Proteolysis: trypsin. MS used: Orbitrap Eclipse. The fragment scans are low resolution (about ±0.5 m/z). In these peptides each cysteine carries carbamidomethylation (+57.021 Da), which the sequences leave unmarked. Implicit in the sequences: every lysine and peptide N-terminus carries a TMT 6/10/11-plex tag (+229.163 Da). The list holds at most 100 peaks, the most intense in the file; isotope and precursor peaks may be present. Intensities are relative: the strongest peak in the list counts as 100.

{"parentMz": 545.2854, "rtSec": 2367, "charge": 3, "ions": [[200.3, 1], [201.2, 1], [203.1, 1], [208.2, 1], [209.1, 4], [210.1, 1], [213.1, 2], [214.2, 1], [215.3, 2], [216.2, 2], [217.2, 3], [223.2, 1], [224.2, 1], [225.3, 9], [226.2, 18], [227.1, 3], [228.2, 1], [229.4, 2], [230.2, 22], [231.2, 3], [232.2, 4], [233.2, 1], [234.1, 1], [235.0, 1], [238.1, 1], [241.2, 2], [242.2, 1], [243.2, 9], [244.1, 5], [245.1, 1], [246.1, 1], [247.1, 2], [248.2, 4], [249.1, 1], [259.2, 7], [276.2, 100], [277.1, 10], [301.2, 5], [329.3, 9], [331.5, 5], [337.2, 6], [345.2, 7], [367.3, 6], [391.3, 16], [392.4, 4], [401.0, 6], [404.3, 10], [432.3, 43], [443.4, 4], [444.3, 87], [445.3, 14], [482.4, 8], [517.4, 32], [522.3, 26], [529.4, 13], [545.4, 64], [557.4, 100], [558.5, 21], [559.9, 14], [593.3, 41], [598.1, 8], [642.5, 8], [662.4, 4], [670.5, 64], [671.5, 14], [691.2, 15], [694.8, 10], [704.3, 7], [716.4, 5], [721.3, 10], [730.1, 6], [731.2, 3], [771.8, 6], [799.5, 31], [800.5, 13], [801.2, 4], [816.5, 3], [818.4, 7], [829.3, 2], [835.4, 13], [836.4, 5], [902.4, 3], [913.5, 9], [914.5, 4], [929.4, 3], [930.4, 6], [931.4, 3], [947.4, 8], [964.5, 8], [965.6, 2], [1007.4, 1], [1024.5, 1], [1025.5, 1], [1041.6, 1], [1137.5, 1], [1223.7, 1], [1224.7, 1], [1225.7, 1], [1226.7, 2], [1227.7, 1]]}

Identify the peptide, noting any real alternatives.
VDILENQAMDTR, probability 99%

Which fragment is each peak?
y2-NH3 = 259.2 | y2 = 276.2 | a1 = 301.2 | b1 = 329.3 | y3 = 391.3 | y3 iso1 = 392.4 | b2 = 444.3 | b2 iso1 = 445.3 | y4 = 522.3 | a3 = 529.4 | y5 = 593.3 | a4 = 642.5 | b4 = 670.5 | b4 iso1 = 671.5 | y6-NH3 = 704.3 | y6 = 721.3 | b5 = 799.5 | b5 iso1 = 800.5 | y7-NH3 = 818.4 | y7 = 835.4 | y7 iso1 = 836.4 | b6 = 913.5 | b6 iso1 = 914.5 | y8 = 964.5 | y8 iso1 = 965.6 | b7 = 1041.6